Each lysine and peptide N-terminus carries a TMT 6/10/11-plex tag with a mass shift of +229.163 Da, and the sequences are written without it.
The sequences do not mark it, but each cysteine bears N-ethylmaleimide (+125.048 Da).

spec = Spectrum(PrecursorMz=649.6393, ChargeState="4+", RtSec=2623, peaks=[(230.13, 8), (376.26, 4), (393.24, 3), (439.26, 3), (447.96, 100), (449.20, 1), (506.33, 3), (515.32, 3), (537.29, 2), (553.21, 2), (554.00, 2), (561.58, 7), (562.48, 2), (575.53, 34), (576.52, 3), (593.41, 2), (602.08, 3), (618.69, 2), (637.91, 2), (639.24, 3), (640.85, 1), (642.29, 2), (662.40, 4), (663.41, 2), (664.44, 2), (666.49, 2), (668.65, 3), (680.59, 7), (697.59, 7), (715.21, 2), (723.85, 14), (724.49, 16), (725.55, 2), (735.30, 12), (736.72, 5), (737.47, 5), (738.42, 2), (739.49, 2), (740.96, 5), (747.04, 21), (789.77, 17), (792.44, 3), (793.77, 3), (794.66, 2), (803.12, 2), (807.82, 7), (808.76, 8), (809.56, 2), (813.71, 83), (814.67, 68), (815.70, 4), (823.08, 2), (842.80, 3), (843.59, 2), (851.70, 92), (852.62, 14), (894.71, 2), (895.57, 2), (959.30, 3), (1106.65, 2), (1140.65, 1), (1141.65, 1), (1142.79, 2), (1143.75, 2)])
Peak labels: 376.26: y1; 393.24: b1; 447.96: y5^2; 506.33: b2; 515.32: y2-NH3; 575.53: b6^2; 593.41: b3; 668.65: y13^3; 680.59: b8^2; 697.59: y14^3; 723.85: y10^2; 792.44: b5; 851.70: b11^2; 959.30: b13^2
Possible identities:
- YLSAQKPLLNDSQFRK	0.99
Mods: only the fixed ones
Precursor mass error: +4.9 ppm
Matched intensity: 44%
Bond coverage: 9 of 15
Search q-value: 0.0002
Protein's organism: Mus musculus
Measured neutral mass: 2594.528 Da
Order taken from the database: A4-Q5, P7-L8, L9-D11, S12-Q13, F14-R15

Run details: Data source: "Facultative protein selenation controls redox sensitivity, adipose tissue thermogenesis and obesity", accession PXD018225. The sample was prepared from Mus musculus. The proteins underwent trypsin digestion. The spectra come from LTQ Orbitrap Velos, and fragmentation was by CID. Fragment m/z values are accurate only to about 0.5.